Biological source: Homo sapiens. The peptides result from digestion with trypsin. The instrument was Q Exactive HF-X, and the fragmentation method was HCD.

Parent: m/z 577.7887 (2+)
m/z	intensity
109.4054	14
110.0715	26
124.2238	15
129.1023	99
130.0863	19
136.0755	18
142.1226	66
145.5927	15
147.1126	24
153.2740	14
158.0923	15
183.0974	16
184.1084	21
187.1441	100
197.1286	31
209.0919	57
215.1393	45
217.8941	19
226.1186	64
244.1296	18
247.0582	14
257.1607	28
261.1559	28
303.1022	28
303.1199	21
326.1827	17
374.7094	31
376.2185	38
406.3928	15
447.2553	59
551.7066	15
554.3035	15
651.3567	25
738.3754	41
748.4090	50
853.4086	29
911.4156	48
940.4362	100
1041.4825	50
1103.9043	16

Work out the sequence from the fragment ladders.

Precursor m/z 577.7887 at 2+ works out to 1153.563 Da neutral mass.

y series, read from the C-terminus, starting from water plus a proton (19.018):
y1 147.1126: +128.0948 = K
y3 376.2185: +229.1059 = possibly Q + T
y4 447.2553: +71.0368 = A
y6 738.3754: +291.1201 = possibly Q + Y
y7 853.4086: +115.0332 = D
y8 940.4362: +87.0276 = S
y9 1041.4825: +101.0463 = T
Final y -> MH+: 113.09 = L/I

Result: LTSD<291.1201>A<229.1059>K, incomplete where a mass is shown. L is written for L/I.

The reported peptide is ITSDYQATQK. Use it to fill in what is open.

YQ weighs 291.122, for the gap of 291.1201.
TQ weighs 229.106, for the gap of 229.1059.
The whole peptide comes to 1153.562 Da, against 1153.563 measured.

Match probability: 0.99
Peak assignments: 129.10 [y1-H2O], 130.09 [y1-NH3], 136.08 [imm(Y)], 147.11 [y1], 187.14 [a2], 197.13 [b2-H2O], 215.14 [b2], 257.16 [y2-H2O], 376.22 [y3], 447.26 [y4], 738.38 [y6], 853.41 [y7], 940.44 [y8], 1041.48 [y9]